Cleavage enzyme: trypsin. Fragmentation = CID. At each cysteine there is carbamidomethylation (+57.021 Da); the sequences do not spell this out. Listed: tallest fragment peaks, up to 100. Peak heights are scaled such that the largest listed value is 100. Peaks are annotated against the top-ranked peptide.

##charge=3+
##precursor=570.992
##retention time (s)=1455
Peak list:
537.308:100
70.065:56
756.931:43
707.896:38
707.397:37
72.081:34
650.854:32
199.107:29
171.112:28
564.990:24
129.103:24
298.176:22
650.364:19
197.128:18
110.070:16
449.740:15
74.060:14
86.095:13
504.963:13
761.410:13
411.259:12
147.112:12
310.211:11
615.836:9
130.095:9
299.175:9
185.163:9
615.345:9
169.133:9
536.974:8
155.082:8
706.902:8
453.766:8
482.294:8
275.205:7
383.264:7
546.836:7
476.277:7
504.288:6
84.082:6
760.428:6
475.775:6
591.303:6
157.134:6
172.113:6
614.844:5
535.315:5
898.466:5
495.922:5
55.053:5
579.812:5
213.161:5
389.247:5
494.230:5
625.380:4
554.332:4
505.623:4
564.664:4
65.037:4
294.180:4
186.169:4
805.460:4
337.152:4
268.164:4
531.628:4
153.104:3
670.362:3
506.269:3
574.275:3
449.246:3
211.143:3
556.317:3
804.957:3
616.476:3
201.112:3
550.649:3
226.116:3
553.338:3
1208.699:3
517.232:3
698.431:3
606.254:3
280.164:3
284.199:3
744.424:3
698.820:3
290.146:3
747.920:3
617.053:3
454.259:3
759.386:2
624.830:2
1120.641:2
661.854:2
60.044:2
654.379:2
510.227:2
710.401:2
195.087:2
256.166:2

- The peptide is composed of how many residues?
  16 residues.

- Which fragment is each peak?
  y15³⁺ at 537.308, immonium P at 70.065, y14²⁺ at 756.931, y13²⁺ iso1 at 707.896, y13²⁺ at 707.397, immonium V at 72.081, y12²⁺ at 650.854, b2 at 199.107, a2 at 171.112, precursor-H2O³⁺ at 564.990, y1-H2O at 129.103, b3 at 298.176, int(PV) at 197.128, immonium H at 110.070, y8²⁺ at 449.740, y1²⁺ at 74.060, immonium L/I at 86.095, y7 at 761.410, b4 at 411.259, y1 at 147.112, int(PVL) at 310.211, int(VL-CO) at 185.163, y11²⁺ at 615.345, int(PV-CO) at 169.133, b5 at 482.294, y2 at 275.205, a4 at 383.264, y4 at 504.288, b9²⁺ at 475.775, y5 at 591.303, a2 iso1 at 172.113, b6-H2O at 535.315, y8 at 898.466, y10²⁺ at 579.812, int(VL) at 213.161, y3 at 389.247, y15²⁺ at 805.460, y5-NH3 at 574.275, b6 at 553.338, b3-H2O at 280.164, int(AAF) at 290.146, y14-H2O²⁺ at 747.920, b11 at 1120.641, b13²⁺ at 661.854, immonium S at 60.044, int(HG) at 195.087, int(LAA) at 256.166

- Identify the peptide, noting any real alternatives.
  {"TPVLAAFLHGISN[+0.9840]NKK": "90%", "TPVLAAFLHGISNN[+0.9840]KK": "10%"}
Positional isomers that this scan does not fully resolve.